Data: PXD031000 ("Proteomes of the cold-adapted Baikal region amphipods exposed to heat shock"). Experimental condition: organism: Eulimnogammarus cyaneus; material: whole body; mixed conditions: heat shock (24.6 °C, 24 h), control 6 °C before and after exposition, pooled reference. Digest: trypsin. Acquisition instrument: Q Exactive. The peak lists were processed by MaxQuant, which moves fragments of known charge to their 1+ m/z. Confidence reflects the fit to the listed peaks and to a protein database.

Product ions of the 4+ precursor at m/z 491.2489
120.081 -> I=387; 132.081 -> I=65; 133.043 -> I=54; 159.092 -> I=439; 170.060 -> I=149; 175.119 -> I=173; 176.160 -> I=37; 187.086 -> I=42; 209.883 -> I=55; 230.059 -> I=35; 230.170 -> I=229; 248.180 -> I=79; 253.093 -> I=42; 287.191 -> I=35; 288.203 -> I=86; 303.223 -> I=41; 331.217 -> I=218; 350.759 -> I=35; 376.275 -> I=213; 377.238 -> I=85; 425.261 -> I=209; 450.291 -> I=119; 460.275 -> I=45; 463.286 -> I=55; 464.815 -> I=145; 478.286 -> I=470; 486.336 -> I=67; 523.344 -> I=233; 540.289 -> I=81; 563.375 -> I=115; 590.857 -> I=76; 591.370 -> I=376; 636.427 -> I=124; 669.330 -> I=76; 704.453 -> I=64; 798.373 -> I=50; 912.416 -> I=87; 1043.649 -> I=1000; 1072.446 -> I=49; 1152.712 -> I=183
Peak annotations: immonium F at 120.08, immonium C(cam) at 133.04, immonium W at 159.09, y1 at 175.12, cleaved tag at 230.17, DH internal at 253.09, y2 at 288.20, a1 at 303.22, b1 at 331.22, y3 at 425.26, a2 at 450.29, b2-H2O at 460.28, b2 at 478.29, y4 at 540.29, a3 at 563.38, b3 at 591.37, y5 at 669.33, b4 at 704.45, y6 at 798.37, y7 at 912.42, y8 at 1072.45
Best match: [TMT6plex]-TFLIWC[Carbamidomethyl]NEEDHLR
Match confidence: 0.99
Other candidates: none close
Molecular formula: C85[13C]4H133N22[15N]O25S; Theoretical neutral mass: 1960.9668 Da; Precursor neutral mass: 1960.966 Da